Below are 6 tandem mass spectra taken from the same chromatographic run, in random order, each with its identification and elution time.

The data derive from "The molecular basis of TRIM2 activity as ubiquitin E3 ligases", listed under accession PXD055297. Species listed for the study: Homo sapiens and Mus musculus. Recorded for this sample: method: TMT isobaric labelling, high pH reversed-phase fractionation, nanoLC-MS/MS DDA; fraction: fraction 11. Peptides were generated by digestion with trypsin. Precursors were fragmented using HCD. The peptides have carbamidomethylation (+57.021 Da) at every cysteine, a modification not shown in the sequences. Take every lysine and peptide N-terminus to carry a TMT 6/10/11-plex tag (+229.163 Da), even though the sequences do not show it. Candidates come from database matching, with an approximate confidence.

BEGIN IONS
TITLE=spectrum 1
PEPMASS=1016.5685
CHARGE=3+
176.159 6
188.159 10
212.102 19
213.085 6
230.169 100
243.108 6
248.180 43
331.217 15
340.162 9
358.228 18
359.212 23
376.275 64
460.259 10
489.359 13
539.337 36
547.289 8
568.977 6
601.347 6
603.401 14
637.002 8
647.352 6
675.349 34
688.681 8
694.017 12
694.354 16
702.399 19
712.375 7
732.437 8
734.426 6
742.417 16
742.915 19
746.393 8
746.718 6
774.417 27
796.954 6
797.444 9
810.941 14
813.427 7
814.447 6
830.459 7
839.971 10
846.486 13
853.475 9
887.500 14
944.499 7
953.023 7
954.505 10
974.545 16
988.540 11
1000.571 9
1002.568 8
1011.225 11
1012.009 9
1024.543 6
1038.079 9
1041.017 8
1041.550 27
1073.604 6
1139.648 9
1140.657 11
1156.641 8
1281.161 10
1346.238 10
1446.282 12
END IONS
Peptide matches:
1) ETSQVILRPGPSPNPTAVQNENLK (99%)
Peaks accounted for: 230.169 -> tag ion | 331.217 -> a1 | 359.212 -> b1 | 376.275 -> y1 | 460.259 -> b2 | 489.359 -> y2 | 547.289 -> b3 | 603.401 -> y3 | 647.352 -> a4 | 675.349 -> b4 | 732.437 -> y4 | 774.417 -> b5 | 846.486 -> y5 | 853.475 -> b14 2+ | 887.500 -> b6 | 974.545 -> y6 | 1073.604 -> y7
RT: 55.9 min

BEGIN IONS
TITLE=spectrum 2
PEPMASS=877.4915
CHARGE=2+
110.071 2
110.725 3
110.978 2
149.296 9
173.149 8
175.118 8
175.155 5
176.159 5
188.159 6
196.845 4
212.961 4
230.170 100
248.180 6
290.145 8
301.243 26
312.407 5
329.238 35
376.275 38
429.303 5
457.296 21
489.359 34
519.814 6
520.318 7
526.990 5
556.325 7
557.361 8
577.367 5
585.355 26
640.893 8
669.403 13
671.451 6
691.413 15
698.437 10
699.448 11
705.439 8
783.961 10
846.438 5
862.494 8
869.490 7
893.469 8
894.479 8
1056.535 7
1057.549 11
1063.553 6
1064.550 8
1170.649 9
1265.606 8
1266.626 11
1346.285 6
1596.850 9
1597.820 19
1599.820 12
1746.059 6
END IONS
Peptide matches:
1) VQQIYSDSDLK (99%)
Peaks accounted for: 230.170 -> tag ion | 301.243 -> a1 | 329.238 -> b1 | 376.275 -> y1 | 429.303 -> a2 | 457.296 -> b2 | 489.359 -> y2 | 557.361 -> a3 | 585.355 -> b3 | 691.413 -> y4 | 698.437 -> b4 | 893.469 -> y6 | 894.479 -> y6 M+1 | 1056.535 -> y7 | 1063.553 -> b7 | 1265.606 -> b9
RT: 57.1 min

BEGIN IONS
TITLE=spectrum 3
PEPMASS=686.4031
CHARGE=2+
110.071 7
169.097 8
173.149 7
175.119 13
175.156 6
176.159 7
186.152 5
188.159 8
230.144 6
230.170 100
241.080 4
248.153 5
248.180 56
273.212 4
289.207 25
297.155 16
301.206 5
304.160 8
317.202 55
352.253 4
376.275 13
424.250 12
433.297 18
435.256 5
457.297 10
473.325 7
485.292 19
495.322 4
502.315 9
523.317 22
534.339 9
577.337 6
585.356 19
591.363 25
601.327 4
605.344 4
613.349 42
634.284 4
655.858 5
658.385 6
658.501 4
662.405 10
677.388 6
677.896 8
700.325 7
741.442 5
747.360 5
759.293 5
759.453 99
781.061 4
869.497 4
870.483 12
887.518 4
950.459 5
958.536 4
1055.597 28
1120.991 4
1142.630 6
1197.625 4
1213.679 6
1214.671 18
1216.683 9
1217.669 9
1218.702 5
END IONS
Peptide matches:
1) SPAQPAGTGK (99%)
Peaks accounted for: 169.097 -> internal PA | 230.170 -> tag ion | 289.207 -> a1 | 297.155 -> internal PAQ | 317.202 -> b1 | 376.275 -> y1 | 433.297 -> y2 | 435.256 -> y7-H2O 2+ | 457.297 -> a3 | 485.292 -> b3 | 534.339 -> y3 | 585.356 -> a4 | 591.363 -> y4 | 613.349 -> b4 | 662.405 -> y5 | 677.388 -> p-H2O 2+ | 677.896 -> p-NH3 2+ | 741.442 -> y6-H2O | 759.453 -> y6 | 869.497 -> y7-H2O | 870.483 -> y7-NH3 | 887.518 -> y7 | 958.536 -> y8 | 1055.597 -> y9
RT: 21.3 min

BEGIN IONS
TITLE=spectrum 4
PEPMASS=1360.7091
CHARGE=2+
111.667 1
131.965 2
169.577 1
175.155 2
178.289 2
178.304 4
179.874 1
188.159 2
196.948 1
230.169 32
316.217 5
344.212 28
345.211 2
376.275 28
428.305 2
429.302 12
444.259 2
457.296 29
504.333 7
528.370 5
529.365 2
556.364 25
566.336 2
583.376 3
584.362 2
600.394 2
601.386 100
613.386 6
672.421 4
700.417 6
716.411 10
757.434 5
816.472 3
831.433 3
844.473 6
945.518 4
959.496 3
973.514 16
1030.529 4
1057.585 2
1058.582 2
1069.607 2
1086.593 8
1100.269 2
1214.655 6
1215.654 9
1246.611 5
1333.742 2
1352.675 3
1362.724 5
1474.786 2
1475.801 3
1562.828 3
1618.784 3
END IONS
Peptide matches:
1) NLVGSGSEIQFLSEAQDDPQK (99%)
Peaks accounted for: 230.169 -> tag ion | 316.217 -> a1 | 344.212 -> b1 | 376.275 -> y1 | 429.302 -> a2 | 457.296 -> b2 | 504.333 -> y2 | 528.370 -> a3 | 556.364 -> b3 | 583.376 -> y3-H2O | 584.362 -> y3-NH3 | 601.386 -> y3 | 613.386 -> b4 | 672.421 -> a5 | 700.417 -> b5 | 716.411 -> y4 | 757.434 -> b6 | 816.472 -> a7 | 831.433 -> y5 | 844.473 -> b7 | 945.518 -> a8 | 959.496 -> y6 | 973.514 -> b8 | 1030.529 -> y7 | 1086.593 -> b9 | 1214.655 -> b10 | 1215.654 -> b10 M+1 | 1246.611 -> y9
RT: 77.2 min

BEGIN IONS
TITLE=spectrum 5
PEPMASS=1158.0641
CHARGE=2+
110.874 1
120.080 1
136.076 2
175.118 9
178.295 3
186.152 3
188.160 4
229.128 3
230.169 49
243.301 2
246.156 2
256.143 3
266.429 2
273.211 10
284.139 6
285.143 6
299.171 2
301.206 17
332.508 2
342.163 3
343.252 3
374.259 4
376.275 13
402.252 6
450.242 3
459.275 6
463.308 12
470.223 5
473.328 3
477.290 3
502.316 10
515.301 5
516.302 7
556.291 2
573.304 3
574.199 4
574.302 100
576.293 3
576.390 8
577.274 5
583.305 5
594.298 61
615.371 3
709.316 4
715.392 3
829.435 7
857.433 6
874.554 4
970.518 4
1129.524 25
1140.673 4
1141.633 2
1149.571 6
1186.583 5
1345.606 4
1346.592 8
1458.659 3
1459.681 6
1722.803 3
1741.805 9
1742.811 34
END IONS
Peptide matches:
1) ATGDPWLTDGSYLDGSGFAR (99%)
Peaks accounted for: 120.080 -> immonium F | 136.076 -> immonium Y | 175.118 -> y1 | 229.128 -> y2-NH3 | 230.169 -> tag ion | 246.156 -> y2 | 256.143 -> internal PW-CO | 273.211 -> a1 | 284.139 -> internal PW | 301.206 -> b1 | 374.259 -> a2 | 402.252 -> b2 | 450.242 -> y4 | 459.275 -> b3 | 556.291 -> b4-H2O | 574.302 -> b4 | 576.293 -> y6-H2O | 577.274 -> y6-NH3 | 594.298 -> y6 | 829.435 -> a6 | 857.433 -> b6 | 970.518 -> b7 | 1129.524 -> y11 | 1186.583 -> b9 | 1345.606 -> y13 | 1741.805 -> y16
RT: 81.4 min

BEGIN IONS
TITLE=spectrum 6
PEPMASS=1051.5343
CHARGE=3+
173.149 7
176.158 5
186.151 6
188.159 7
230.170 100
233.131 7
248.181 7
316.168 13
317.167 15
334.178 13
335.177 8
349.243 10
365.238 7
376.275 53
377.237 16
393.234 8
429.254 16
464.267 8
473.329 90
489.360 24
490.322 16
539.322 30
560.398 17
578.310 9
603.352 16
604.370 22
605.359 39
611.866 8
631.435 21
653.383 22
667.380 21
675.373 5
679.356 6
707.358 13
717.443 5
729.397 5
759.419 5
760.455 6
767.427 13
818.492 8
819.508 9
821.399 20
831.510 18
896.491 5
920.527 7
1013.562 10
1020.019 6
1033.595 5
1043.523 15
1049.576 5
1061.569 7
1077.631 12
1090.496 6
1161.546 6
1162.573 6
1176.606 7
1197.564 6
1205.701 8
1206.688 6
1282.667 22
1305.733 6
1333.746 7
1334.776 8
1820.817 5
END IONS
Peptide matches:
1) FIDKDQQPSGSEGEDDDAEAALK (99%)
Peaks accounted for: 230.170 -> tag ion | 349.243 -> a1 | 376.275 -> y1 | 377.237 -> b1 | 489.360 -> y2 | 490.322 -> b2 | 539.322 -> b5 2+ | 560.398 -> y3 | 603.352 -> b6 2+ | 605.359 -> b3 | 631.435 -> y4 | 667.380 -> b7 2+ | 759.419 -> b9 2+ | 831.510 -> y6 | 1061.569 -> y8 | 1077.631 -> b5 | 1161.546 -> b17 2+ | 1176.606 -> y9 | 1205.701 -> b6 | 1333.746 -> b7
Looks chimeric with: YANENPGDFVNYNK, charge 2, m/z 1052.03; its peaks: 653.383 -> y3 | 707.358 -> b4 | 767.427 -> y4 | 821.399 -> b5 | 1013.562 -> y6 | 1090.496 -> b8 | 1282.667 -> y9
RT: 58.3 min